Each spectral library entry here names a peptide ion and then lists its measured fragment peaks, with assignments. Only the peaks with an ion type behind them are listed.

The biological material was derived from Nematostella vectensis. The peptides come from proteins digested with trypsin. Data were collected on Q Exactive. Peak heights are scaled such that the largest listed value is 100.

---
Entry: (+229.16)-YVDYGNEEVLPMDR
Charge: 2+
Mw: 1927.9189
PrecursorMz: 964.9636
msms:
- {mz: 102.055, intensity: 7, label: "imm(E)"}
- {mz: 112.087, intensity: 11, label: "imm(R-NH3)"}
- {mz: 136.075, intensity: 6, label: "imm(Y)"}
- {mz: 158.092, intensity: 7, label: "y1-NH3+"}
- {mz: 175.118, intensity: 100, label: "y1+"}
- {mz: 201.105, intensity: 5, label: "internal-PM-CO"}
- {mz: 211.143, intensity: 3, label: "internal-LP"}
- {mz: 229.099, intensity: 6, label: "internal-PM"}
- {mz: 230.169, intensity: 95, label: "intact tag"}
- {mz: 244.092, intensity: 4, label: "internal-NE"}
- {mz: 273.118, intensity: 8, label: "y2-NH3+"}
- {mz: 344.126, intensity: 6, label: "internal-PMD"}
- {mz: 393.232, intensity: 51, label: "b1+"}
- {mz: 464.306, intensity: 8, label: "a2+"}
- {mz: 492.299, intensity: 27, label: "b2+"}
- {mz: 501.210, intensity: 30, label: "y4-NH3+"}
- {mz: 518.236, intensity: 41, label: "y4+"}
- {mz: 607.325, intensity: 80, label: "b3+"}
- {mz: 631.317, intensity: 12, label: "y5+"}
- {mz: 730.389, intensity: 14, label: "y6+"}
- {mz: 770.390, intensity: 15, label: "b4+"}
- {mz: 827.411, intensity: 8, label: "b5+"}
- {mz: 859.424, intensity: 11, label: "y7+"}
- {mz: 941.453, intensity: 12, label: "b6+"}
- {mz: 988.472, intensity: 4, label: "y8+"}
- {mz: 1042.499, intensity: 7, label: "a7+"}
- {mz: 1070.490, intensity: 17, label: "b7+"}
- {mz: 1085.483, intensity: 5, label: "y9-NH3+"}
- {mz: 1159.532, intensity: 19, label: "y10+"}
- {mz: 1171.536, intensity: 5, label: "a8+"}
- {mz: 1181.521, intensity: 5, label: "b8-H2O+"}
- {mz: 1182.506, intensity: 3, label: "b8-NH3+"}
- {mz: 1199.533, intensity: 37, label: "b8+"}
- {mz: 1270.608, intensity: 5, label: "a9+"}
- {mz: 1298.603, intensity: 28, label: "b9+"}
- {mz: 1305.569, intensity: 4, label: "y11-NH3+"}
- {mz: 1322.596, intensity: 66, label: "y11+"}
- {mz: 1411.687, intensity: 23, label: "b10+"}
- {mz: 1437.626, intensity: 24, label: "y12+"}
- {mz: 1536.690, intensity: 26, label: "y13+"}
Confidence in the match: confident, 99%

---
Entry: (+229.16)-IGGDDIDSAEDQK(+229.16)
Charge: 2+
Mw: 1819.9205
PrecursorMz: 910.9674
msms:
- {mz: 230.169, intensity: 100, label: "intact tag"}
- {mz: 315.258, intensity: 24, label: "a1+"}
- {mz: 343.253, intensity: 29, label: "b1+"}
- {mz: 345.103, intensity: 2, label: "internal-GGDD"}
- {mz: 376.274, intensity: 19, label: "y1+"}
- {mz: 400.274, intensity: 8, label: "b2+"}
- {mz: 457.296, intensity: 4, label: "b3+"}
- {mz: 486.323, intensity: 4, label: "y2-H2O+"}
- {mz: 487.307, intensity: 11, label: "y2-NH3+"}
- {mz: 504.332, intensity: 77, label: "y2+"}
- {mz: 572.322, intensity: 30, label: "b4+"}
- {mz: 602.332, intensity: 1, label: "y3-NH3+"}
- {mz: 619.358, intensity: 16, label: "y3+"}
- {mz: 687.348, intensity: 50, label: "b5+"}
- {mz: 730.392, intensity: 1, label: "y4-H2O+"}
- {mz: 748.401, intensity: 7, label: "y4+"}
- {mz: 772.440, intensity: 2, label: "a6+"}
- {mz: 800.431, intensity: 7, label: "b6+"}
- {mz: 819.438, intensity: 6, label: "y5+"}
- {mz: 906.469, intensity: 39, label: "y6+"}
- {mz: 915.458, intensity: 41, label: "b7+"}
- {mz: 974.496, intensity: 1, label: "a8+"}
- {mz: 984.479, intensity: 2, label: "b8-H2O+"}
- {mz: 1002.490, intensity: 8, label: "b8+"}
- {mz: 1021.495, intensity: 13, label: "y7+"}
- {mz: 1045.533, intensity: 3, label: "a9+"}
- {mz: 1055.519, intensity: 2, label: "b9-H2O+"}
- {mz: 1073.526, intensity: 6, label: "b9+"}
- {mz: 1116.564, intensity: 1, label: "y8-H2O+"}
- {mz: 1134.580, intensity: 18, label: "y8+"}
- {mz: 1174.575, intensity: 3, label: "a10+"}
- {mz: 1202.569, intensity: 8, label: "b10+"}
- {mz: 1231.597, intensity: 2, label: "y9-H2O+"}
- {mz: 1249.608, intensity: 14, label: "y9+"}
- {mz: 1299.585, intensity: 2, label: "b11-H2O+"}
- {mz: 1317.596, intensity: 43, label: "b11+"}
- {mz: 1364.638, intensity: 2, label: "y10+"}
- {mz: 1421.654, intensity: 4, label: "y11+"}
- {mz: 1445.654, intensity: 6, label: "b12+"}
- {mz: 1460.673, intensity: 2, label: "y12-H2O+"}
- {mz: 1478.674, intensity: 21, label: "y12+"}
Confidence in the match: confident, 99%

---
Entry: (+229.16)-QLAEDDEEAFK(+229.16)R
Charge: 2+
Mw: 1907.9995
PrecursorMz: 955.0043
msms:
- {mz: 101.071, intensity: 3, label: "imm(Q)"}
- {mz: 112.087, intensity: 6, label: "imm(R-NH3)"}
- {mz: 120.080, intensity: 3, label: "imm(F)"}
- {mz: 175.118, intensity: 40, label: "y1+"}
- {mz: 230.169, intensity: 100, label: "intact tag"}
- {mz: 330.232, intensity: 34, label: "a1+"}
- {mz: 358.227, intensity: 81, label: "b1+"}
- {mz: 443.316, intensity: 12, label: "a2+"}
- {mz: 471.311, intensity: 42, label: "b2+"}
- {mz: 504.785, intensity: 14, label: "y6++"}
- {mz: 514.354, intensity: 3, label: "a3+"}
- {mz: 532.375, intensity: 5, label: "y2+"}
- {mz: 542.347, intensity: 21, label: "b3+"}
- {mz: 562.298, intensity: 11, label: "y7++"}
- {mz: 619.813, intensity: 6, label: "y8++"}
- {mz: 643.397, intensity: 3, label: "a4+"}
- {mz: 662.419, intensity: 4, label: "y3-NH3+"}
- {mz: 671.390, intensity: 17, label: "b4+"}
- {mz: 679.440, intensity: 3, label: "y3+"}
- {mz: 733.449, intensity: 3, label: "y4-NH3+"}
- {mz: 750.478, intensity: 23, label: "y4+"}
- {mz: 776.393, intensity: 6, label: "y11++"}
- {mz: 786.415, intensity: 30, label: "b5+"}
- {mz: 861.515, intensity: 3, label: "y5-H2O+"}
- {mz: 879.517, intensity: 12, label: "y5+"}
- {mz: 901.441, intensity: 42, label: "b6+"}
- {mz: 945.997, intensity: 21, label: "precursor-H2O++"}
- {mz: 990.552, intensity: 4, label: "y6-H2O+"}
- {mz: 1008.563, intensity: 46, label: "y6+"}
- {mz: 1030.483, intensity: 8, label: "b7+"}
- {mz: 1106.556, intensity: 7, label: "y7-NH3+"}
- {mz: 1123.589, intensity: 39, label: "y7+"}
- {mz: 1131.535, intensity: 4, label: "a8+"}
- {mz: 1159.523, intensity: 11, label: "b8+"}
- {mz: 1221.591, intensity: 3, label: "y8-NH3+"}
- {mz: 1230.559, intensity: 5, label: "b9+"}
- {mz: 1238.615, intensity: 20, label: "y8+"}
- {mz: 1349.646, intensity: 5, label: "y9-H2O+"}
- {mz: 1367.654, intensity: 15, label: "y9+"}
- {mz: 1377.634, intensity: 7, label: "b10+"}
- {mz: 1421.663, intensity: 5, label: "y10-NH3+"}
- {mz: 1438.693, intensity: 32, label: "y10+"}
- {mz: 1533.764, intensity: 3, label: "y11-H2O+"}
- {mz: 1534.744, intensity: 4, label: "y11-NH3+"}
- {mz: 1551.778, intensity: 34, label: "y11+"}
Confidence in the match: confident, 99%

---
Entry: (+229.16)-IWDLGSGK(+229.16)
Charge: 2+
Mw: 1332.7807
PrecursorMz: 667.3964
msms:
- {mz: 230.169, intensity: 100, label: "intact tag"}
- {mz: 315.258, intensity: 25, label: "a1+"}
- {mz: 343.252, intensity: 35, label: "b1+"}
- {mz: 376.274, intensity: 18, label: "y1+"}
- {mz: 433.294, intensity: 8, label: "y2+"}
- {mz: 501.338, intensity: 2, label: "a2+"}
- {mz: 520.327, intensity: 8, label: "y3+"}
- {mz: 577.348, intensity: 21, label: "y4+"}
- {mz: 644.357, intensity: 38, label: "b3+"}
- {mz: 690.431, intensity: 28, label: "y5+"}
- {mz: 757.439, intensity: 6, label: "b4+"}
- {mz: 805.458, intensity: 12, label: "y6+"}
- {mz: 814.462, intensity: 4, label: "b5+"}
- {mz: 873.496, intensity: 2, label: "a6+"}
- {mz: 901.493, intensity: 3, label: "b6+"}
- {mz: 973.523, intensity: 1, label: "y7-H2O+"}
- {mz: 991.534, intensity: 29, label: "y7+"}
Confidence in the match: confident, 99%

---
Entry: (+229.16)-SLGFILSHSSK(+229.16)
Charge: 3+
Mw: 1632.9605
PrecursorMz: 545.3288
msms:
- {mz: 110.071, intensity: 100, label: "imm(H)"}
- {mz: 120.080, intensity: 22, label: "imm(F)"}
- {mz: 201.123, intensity: 2, label: "internal-LS"}
- {mz: 207.087, intensity: 2, label: "internal-SH-H2O"}
- {mz: 225.097, intensity: 15, label: "internal-SH"}
- {mz: 230.169, intensity: 65, label: "intact tag"}
- {mz: 317.200, intensity: 4, label: "b1+"}
- {mz: 376.274, intensity: 29, label: "y1+"}
- {mz: 378.712, intensity: 3, label: "y5-H2O++"}
- {mz: 402.289, intensity: 2, label: "a2+"}
- {mz: 430.283, intensity: 5, label: "b2+"}
- {mz: 444.259, intensity: 3, label: "y6++"}
- {mz: 463.305, intensity: 23, label: "y2+"}
- {mz: 487.305, intensity: 18, label: "b3+"}
- {mz: 532.326, intensity: 4, label: "y3-H2O+"}
- {mz: 550.337, intensity: 53, label: "y3+"}
- {mz: 606.380, intensity: 9, label: "a4+"}
- {mz: 634.372, intensity: 46, label: "b4+"}
- {mz: 669.384, intensity: 11, label: "y4-H2O+"}
- {mz: 687.396, intensity: 24, label: "y4+"}
- {mz: 719.464, intensity: 8, label: "a5+"}
- {mz: 747.456, intensity: 28, label: "b5+"}
- {mz: 756.414, intensity: 3, label: "y5-H2O+"}
- {mz: 774.425, intensity: 16, label: "y5+"}
- {mz: 860.540, intensity: 11, label: "b6+"}
- {mz: 887.510, intensity: 4, label: "y6+"}
- {mz: 929.560, intensity: 7, label: "b7-H2O+"}
- {mz: 947.567, intensity: 5, label: "b7+"}
Confidence in the match: confident, 99%

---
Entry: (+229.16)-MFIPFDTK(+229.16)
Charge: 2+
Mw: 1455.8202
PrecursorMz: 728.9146
msms:
- {mz: 120.080, intensity: 5, label: "imm(F)"}
- {mz: 230.169, intensity: 89, label: "intact tag"}
- {mz: 333.214, intensity: 17, label: "a1+"}
- {mz: 360.154, intensity: 4, label: "internal-PFD"}
- {mz: 361.209, intensity: 49, label: "b1+"}
- {mz: 376.273, intensity: 18, label: "y1+"}
- {mz: 418.737, intensity: 1, label: "y5++"}
- {mz: 459.311, intensity: 2, label: "y2-H2O+"}
- {mz: 461.201, intensity: 2, label: "internal-PFDT"}
- {mz: 477.321, intensity: 58, label: "y2+"}
- {mz: 480.282, intensity: 18, label: "a2+"}
- {mz: 508.277, intensity: 100, label: "b2+"}
- {mz: 592.346, intensity: 11, label: "y3+"}
- {mz: 593.365, intensity: 23, label: "a3+"}
- {mz: 621.360, intensity: 56, label: "b3+"}
- {mz: 739.415, intensity: 7, label: "y4+"}
- {mz: 818.457, intensity: 4, label: "y5-H2O+"}
- {mz: 836.466, intensity: 93, label: "y5+"}
- {mz: 865.478, intensity: 2, label: "b5+"}
- {mz: 949.550, intensity: 10, label: "y6+"}
- {mz: 980.506, intensity: 17, label: "b6+"}
- {mz: 1081.549, intensity: 1, label: "b7+"}
- {mz: 1096.617, intensity: 10, label: "y7+"}
Confidence in the match: confident, 99%